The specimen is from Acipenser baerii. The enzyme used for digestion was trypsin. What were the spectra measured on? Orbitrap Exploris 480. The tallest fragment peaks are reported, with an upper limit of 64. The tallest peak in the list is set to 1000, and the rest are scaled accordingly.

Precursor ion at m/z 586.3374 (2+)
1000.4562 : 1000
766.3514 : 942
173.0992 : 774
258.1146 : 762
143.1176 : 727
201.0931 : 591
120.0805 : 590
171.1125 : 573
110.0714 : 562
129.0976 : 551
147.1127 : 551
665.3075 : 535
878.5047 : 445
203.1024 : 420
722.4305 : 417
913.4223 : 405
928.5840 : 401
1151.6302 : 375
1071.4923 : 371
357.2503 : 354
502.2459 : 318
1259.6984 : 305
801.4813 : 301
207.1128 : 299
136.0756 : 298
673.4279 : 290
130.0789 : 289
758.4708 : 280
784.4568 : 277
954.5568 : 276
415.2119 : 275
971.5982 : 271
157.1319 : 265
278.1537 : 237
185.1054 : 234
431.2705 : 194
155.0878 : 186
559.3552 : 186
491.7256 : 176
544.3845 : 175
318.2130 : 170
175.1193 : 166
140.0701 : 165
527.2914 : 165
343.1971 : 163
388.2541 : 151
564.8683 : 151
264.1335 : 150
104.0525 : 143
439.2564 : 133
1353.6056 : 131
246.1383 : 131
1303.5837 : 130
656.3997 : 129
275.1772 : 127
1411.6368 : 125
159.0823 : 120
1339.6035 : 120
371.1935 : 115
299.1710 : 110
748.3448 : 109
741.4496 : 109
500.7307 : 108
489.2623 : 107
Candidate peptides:
1. AEGLQEILK(+43.01)K (40%)
Observed mass: 1170.660 Da
Peak labels: y_1 147.1127 | y_6 801.4813 | y_5 673.4279 | y_6-NH3 784.4568 | y_8-NH3 954.5568 | y_8 971.5982 | y_4 544.3845 | y_2 318.2130 | a_4 343.1971 | y_5-NH3 656.3997 | b_4 371.1935